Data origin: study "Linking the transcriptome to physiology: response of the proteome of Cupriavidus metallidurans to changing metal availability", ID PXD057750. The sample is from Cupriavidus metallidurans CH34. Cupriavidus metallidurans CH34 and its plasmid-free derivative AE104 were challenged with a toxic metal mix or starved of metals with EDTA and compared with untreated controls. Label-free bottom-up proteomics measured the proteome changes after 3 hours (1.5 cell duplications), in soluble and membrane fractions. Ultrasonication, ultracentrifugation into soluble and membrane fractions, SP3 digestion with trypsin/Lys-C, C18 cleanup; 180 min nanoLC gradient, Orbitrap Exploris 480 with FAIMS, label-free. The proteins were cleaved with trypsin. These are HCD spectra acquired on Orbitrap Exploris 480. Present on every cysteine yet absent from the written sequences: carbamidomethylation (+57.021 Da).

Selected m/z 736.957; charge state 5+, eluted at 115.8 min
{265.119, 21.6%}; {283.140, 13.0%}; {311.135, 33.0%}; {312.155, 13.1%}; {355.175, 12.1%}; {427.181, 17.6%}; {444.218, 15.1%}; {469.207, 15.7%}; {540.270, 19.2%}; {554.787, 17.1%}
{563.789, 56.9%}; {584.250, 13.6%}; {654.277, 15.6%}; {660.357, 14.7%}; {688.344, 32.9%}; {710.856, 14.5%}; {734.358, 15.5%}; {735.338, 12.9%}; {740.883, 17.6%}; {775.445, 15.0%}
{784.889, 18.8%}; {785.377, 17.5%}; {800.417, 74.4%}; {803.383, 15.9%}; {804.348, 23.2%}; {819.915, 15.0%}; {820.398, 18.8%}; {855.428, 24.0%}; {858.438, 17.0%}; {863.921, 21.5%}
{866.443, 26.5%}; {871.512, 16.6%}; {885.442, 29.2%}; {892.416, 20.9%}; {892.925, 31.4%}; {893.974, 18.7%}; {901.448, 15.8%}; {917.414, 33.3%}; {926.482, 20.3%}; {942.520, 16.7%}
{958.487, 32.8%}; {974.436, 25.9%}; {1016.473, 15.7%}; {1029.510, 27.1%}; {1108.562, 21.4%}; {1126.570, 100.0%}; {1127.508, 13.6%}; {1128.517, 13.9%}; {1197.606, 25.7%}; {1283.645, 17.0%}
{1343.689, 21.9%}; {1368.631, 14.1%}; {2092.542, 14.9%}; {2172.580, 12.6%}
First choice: GKLPFQTVAEEYELEYGSATVEIHADACKPGDR (90%)
Intensity explained: 17%
Protein: Adenine phosphoribosyltransferase (apt, Q1LRM9)
Precursor neutral mass: 3679.749 Da
Order taken from the database: G1-V8, A9-Y16, E22-D26, A27-K29, P30-R33
Assignments:
{265.119, 21.6%} "?"; {283.140, 13.0%} "?"; {311.135, 33.0%} "?"; {312.155, 13.1%} "?"; {355.175, 12.1%} "?"; {427.181, 17.6%} "?"; {444.218, 15.1%} "y4"; {469.207, 15.7%} "?"; {540.270, 19.2%} "?"; {554.787, 17.1%} "?"
{563.789, 56.9%} "?"; {584.250, 13.6%} "?"; {654.277, 15.6%} "?"; {660.357, 14.7%} "?"; {688.344, 32.9%} "?"; {710.856, 14.5%} "?"; {734.358, 15.5%} "y13++"; {735.338, 12.9%} "?"; {740.883, 17.6%} "?"; {775.445, 15.0%} "?"
{784.889, 18.8%} "y14++"; {785.377, 17.5%} "y7-H2O"; {800.417, 74.4%} "?"; {803.383, 15.9%} "y7"; {804.348, 23.2%} "?"; {819.915, 15.0%} "?"; {820.398, 18.8%} "y15++"; {855.428, 24.0%} "?"; {858.438, 17.0%} "?"; {863.921, 21.5%} "y16++"
{866.443, 26.5%} "?"; {871.512, 16.6%} "b8"; {885.442, 29.2%} "?"; {892.416, 20.9%} "y17++"; {892.925, 31.4%} "y17++ isotope"; {893.974, 18.7%} "?"; {901.448, 15.8%} "?"; {917.414, 33.3%} "?"; {926.482, 20.3%} "?"; {942.520, 16.7%} "?"
{958.487, 32.8%} "?"; {974.436, 25.9%} "?"; {1016.473, 15.7%} "?"; {1029.510, 27.1%} "?"; {1108.562, 21.4%} "?"; {1126.570, 100.0%} "?"; {1127.508, 13.6%} "?"; {1128.517, 13.9%} "?"; {1197.606, 25.7%} "?"; {1283.645, 17.0%} "?"
{1343.689, 21.9%} "?"; {1368.631, 14.1%} "y12"; {2092.542, 14.9%} "?"; {2172.580, 12.6%} "?"